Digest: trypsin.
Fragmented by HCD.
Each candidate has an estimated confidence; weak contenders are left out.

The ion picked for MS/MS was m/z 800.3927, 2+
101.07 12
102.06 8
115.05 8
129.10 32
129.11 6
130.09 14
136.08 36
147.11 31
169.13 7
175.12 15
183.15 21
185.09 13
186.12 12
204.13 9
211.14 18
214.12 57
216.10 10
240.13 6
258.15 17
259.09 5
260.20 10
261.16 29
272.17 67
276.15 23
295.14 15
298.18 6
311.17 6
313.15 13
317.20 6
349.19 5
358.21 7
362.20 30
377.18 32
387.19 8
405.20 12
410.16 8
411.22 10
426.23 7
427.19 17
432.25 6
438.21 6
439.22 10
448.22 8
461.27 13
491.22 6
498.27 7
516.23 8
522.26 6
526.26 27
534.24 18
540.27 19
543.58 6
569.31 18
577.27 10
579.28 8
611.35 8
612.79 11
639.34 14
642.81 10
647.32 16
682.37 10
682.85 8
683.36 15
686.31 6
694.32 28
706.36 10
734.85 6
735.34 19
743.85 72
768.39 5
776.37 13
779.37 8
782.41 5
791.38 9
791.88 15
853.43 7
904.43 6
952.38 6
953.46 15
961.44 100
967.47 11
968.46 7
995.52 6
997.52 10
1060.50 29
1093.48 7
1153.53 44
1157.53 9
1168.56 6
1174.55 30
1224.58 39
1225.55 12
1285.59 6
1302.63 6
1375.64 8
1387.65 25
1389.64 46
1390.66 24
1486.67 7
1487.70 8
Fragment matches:
  101.07 imm(Q)
  102.06 imm(E)
  129.10 y1-H2O
  130.09 y1-NH3
  147.11 y1
  183.15 a2
  185.09 int PS
  186.12 int NV-CO
  211.14 b2
  214.12 int NV
  216.10 int SQ
  258.15 y2-H2O
  259.09 int EE
  276.15 y2
  295.14 int PSQ-H2O
  298.18 b3
  313.15 int PSQ
  387.19 y3-H2O
  405.20 y3
  426.23 b4
  427.19 int PSQN
  516.23 y4-H2O
  522.26 b5-H2O
  526.26 int PSQNV
  534.24 y4
  540.27 b5
  611.35 a6
  639.34 b6
  642.81 y11-H2O^2
  647.32 y5
  686.31 y12-H2O^2
  734.85 y13-H2O^2
  735.34 y13-NH3^2
  743.85 y13^2
  776.37 y6
  791.38 prec-H2O^2
  791.88 prec-NH3^2
  904.43 y7
  953.46 b9
  961.44 y8
  1060.50 y9
  1157.53 y10-NH3
  1174.55 y10
  1285.59 y11-NH3
  1302.63 y11
  1389.64 y12
Top candidate: IPSQNVGQELEEEK - 0.99
PTMs: none | Elemental formula: C67H110N18O27 | Share of listed intensity explained: 54% | Bonds covered: 13 of 13 | Precursor neutral mass: 1598.771 Da